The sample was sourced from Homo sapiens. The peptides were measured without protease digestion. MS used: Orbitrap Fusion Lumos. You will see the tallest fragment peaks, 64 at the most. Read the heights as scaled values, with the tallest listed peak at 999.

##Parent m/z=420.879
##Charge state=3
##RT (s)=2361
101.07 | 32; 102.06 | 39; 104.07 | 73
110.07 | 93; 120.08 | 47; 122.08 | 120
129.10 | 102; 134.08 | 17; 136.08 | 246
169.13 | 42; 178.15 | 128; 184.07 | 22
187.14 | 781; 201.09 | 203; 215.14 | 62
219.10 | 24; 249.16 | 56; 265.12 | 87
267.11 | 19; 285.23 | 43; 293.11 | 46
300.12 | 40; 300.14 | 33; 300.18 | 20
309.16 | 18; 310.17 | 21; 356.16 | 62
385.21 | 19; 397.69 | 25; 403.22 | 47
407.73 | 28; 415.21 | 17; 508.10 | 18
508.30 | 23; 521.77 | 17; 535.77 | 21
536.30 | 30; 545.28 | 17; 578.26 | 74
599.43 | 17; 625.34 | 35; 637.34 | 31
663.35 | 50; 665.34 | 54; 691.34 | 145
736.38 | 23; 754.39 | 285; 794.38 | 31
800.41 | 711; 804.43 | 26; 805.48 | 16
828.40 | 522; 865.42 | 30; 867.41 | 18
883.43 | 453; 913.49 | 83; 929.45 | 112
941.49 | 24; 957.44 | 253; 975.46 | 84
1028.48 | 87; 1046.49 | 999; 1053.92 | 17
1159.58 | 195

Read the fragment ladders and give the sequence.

The uncharged mass of the precursor at m/z 420.879 (3+) is 1259.615 Da.

y series, read from the C-terminus, beginning at water plus a proton (19.018):
y2 219.10: +200.08 = a gap (could be A + E, in either order)
y3 356.16: +137.06 = H
y5 625.34: +269.18 = a gap (could be L/I + R, in either order)
y6 754.39: +129.05 = E
y7 883.43: +129.04 = E
y8 1046.49: +163.06 = Y
y9 1159.58: +113.09 = L/I
From: last y ion; to: whole peptide (MH+); difference: 101.04 = T

Putting the steps together: TLYEE{269.18}H{200.08}. This is not a full sequence. Leu and Ile weigh the same, so both are written L.

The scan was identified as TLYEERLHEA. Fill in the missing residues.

- RL: calculated 269.185, observed 269.18
- EA: calculated 200.080, observed 200.08
The whole peptide comes to 1259.615 Da, against 1259.615 measured.

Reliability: 99%
Annotated peaks: 102.06 imm E, 110.07 imm H, 136.08 imm Y, 187.14 a2, 201.09 y2-18, 215.14 b2, 219.10 y2, 265.12 internal YE-28, 267.11 internal HE, 293.11 internal YE, 356.16 y3, 415.21 precursor-17^3+, 521.77 b8^2+, 536.30 internal ERLH, 578.26 internal YEER, 625.34 y5, 736.38 y6-18, 754.39 y6, 865.42 y7-18, 883.43 y7, 1028.48 y8-18, 1046.49 y8, 1159.58 y9